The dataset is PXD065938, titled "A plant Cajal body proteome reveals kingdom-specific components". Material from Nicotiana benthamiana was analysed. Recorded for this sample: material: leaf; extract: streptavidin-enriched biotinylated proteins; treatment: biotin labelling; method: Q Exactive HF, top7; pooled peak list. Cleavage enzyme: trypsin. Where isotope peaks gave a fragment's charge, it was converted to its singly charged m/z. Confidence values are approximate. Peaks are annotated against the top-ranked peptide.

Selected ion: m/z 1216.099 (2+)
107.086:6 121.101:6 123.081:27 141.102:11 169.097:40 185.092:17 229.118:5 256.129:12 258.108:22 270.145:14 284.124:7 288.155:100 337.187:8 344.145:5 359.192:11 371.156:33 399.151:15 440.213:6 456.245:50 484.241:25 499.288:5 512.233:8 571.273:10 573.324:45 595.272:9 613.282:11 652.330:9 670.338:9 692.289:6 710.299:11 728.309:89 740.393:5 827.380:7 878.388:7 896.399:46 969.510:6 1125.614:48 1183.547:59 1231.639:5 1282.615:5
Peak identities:
y3-H2O: 270.15
internal-PAD: 284.12
y3: 288.16
internal-PAPA: 337.19
internal-DDL: 344.15
y4: 359.19
internal-PADD: 399.15
y5: 456.25
internal-PADDL: 512.23
y6: 571.27
internal-PADDLT: 613.28
b7-H2O: 670.34
y12: 1183.55
y13: 1282.62
Possible identities:
#1 EGSITSIQAVYVPADDLTDPAPAT (good, 90%)
Modifications: none | Calculated monoisotopic mass: 2430.1802 Da | Explained intensity: 38% | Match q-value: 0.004 | Measured neutral mass: 2430.183 Da | Cleavage: one end was not made by the enzyme | Order taken from the database: E1-Y11, P13-T18, P22-T24